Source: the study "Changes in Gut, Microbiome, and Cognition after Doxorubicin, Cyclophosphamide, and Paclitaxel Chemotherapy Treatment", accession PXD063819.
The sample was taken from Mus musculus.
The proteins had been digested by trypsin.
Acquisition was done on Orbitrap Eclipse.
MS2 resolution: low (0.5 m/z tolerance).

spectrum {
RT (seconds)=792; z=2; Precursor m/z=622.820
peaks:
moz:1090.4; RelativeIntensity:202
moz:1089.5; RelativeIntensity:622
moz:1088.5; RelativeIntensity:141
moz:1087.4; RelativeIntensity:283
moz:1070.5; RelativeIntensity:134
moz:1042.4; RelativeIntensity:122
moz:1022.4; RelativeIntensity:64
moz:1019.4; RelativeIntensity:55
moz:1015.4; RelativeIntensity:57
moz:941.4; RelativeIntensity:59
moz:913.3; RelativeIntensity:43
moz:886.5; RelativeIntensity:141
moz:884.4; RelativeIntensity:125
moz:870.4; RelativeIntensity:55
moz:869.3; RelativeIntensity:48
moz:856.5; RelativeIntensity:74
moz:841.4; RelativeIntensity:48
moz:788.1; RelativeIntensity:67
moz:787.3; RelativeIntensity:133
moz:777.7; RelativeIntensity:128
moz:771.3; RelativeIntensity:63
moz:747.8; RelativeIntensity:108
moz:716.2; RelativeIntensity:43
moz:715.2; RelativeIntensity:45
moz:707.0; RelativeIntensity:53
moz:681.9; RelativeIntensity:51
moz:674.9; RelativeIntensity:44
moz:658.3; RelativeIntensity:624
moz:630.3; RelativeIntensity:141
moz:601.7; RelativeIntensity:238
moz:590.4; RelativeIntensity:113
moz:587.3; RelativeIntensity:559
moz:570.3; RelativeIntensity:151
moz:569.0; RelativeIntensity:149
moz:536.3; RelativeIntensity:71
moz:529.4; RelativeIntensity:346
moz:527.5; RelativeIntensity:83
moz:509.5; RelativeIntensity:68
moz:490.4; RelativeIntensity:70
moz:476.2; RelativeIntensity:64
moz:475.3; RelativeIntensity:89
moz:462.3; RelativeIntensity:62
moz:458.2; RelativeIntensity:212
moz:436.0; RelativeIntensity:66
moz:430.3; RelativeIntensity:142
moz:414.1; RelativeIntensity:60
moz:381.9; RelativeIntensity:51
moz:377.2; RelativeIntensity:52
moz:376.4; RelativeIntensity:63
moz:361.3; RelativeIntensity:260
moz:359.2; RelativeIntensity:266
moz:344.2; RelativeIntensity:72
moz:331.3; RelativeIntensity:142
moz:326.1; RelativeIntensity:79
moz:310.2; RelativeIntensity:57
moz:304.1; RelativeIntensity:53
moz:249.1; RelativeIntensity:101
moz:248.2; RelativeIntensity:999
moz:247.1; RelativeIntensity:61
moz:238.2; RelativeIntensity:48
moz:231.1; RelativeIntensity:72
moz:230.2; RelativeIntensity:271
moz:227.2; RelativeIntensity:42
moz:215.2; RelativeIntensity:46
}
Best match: [TMT6plex]-EVAEPEGER
Estimated confidence: 0.99
Modified residues: a TMT 6/10/11-plex tag on the N-terminus
Molecular formula: C49[13C]4H86N13[15N]O20
Calculated monoisotopic mass: 1243.6247 Da
Bond coverage: 7 of 8
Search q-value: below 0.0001
Taxon: Mus musculus
Measured neutral mass: 1243.625 Da
Stretches of unproven order: P5-E6
Peak assignments: y2 = 304.1 | a1 = 331.3 | y3-NH3 = 344.2 | b1 = 359.2 | y3 = 361.3 | a2 = 430.3 | b2 = 458.2 | b3 = 529.4 | y5-NH3 = 570.3 | y5 = 587.3 | b4 = 658.3 | y7 = 787.3 | y7 M+1 = 788.1 | a6 = 856.5 | b6 = 884.4 | y8 = 886.5 | b7 = 941.4 | b8 = 1070.5